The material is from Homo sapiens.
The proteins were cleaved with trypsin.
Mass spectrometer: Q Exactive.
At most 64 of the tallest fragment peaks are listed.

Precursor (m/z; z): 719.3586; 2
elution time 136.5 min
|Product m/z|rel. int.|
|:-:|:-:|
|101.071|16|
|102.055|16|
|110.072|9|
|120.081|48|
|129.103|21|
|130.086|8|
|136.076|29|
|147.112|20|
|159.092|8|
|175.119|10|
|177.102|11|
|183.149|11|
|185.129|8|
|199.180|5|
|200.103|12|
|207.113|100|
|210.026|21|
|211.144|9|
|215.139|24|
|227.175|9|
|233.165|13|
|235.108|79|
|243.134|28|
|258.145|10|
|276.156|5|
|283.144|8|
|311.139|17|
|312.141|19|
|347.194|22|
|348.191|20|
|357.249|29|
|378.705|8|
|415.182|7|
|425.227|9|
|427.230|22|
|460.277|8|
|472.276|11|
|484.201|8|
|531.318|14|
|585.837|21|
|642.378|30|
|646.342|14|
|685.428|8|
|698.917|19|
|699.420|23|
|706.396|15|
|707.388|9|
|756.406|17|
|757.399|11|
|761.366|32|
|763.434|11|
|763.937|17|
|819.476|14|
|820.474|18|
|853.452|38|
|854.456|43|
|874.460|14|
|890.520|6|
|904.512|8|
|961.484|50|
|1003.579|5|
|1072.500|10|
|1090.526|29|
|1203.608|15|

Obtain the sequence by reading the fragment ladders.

The uncharged mass of the precursor at m/z 719.3586 (2+) is 1436.703 Da.

y ladder from the C-terminus, baseline water + proton = 19.018:
y1 147.112: +128.094 = K
y2 276.156: +129.044 = E
y3 347.194: +71.038 = A
y4 460.277: +113.083 = L/I
y5 531.318: +71.041 = A
y6 646.342: +115.024 = D
y7 761.366: +115.024 = D
y8 874.460: +113.094 = L/I
y9 961.484: +87.024 = S
y10 1090.526: +129.042 = E
y11 1203.608: +113.082 = L/I
Taking the last y ion from MH+ leaves 234.10 = perhaps A + Y, or F + S, or H + P (order unknown)

The b ions, taken from the N-terminus, build up from a proton (1.007):
b2 235.108: +234.101 = perhaps A + Y, or F + S, or H + P (order unknown)
b3 348.191: +113.083 = L/I

These steps get as far as <234.101>LESLDDALAEK, leaving the gaps open. L = Leu or Ile.

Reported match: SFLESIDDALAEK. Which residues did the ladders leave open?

SF accounts for the 234.101 gap (calc. 234.100).
Its calculated mass is 1436.703 Da, and the precursor gives 1436.703.

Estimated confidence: almost certain, 99%
Marked peaks: 207.113 = a2, 235.108 = b2, 961.484 = y9, 120.081 = F immonium, 761.366 = y7, 1090.526 = y10, 243.134 = int LE, 215.139 = int LE-CO, 347.194 = y3, 129.103 = y1-H2O, 348.191 = b3, 147.112 = y1, 102.055 = E immonium, 1203.608 = y11, 874.460 = y8, 646.342 = y6, 531.318 = y5, 258.145 = y2-H2O, 460.277 = y4, 130.086 = y1-NH3, 185.129 = int AL, 415.182 = int IDDA, 276.156 = y2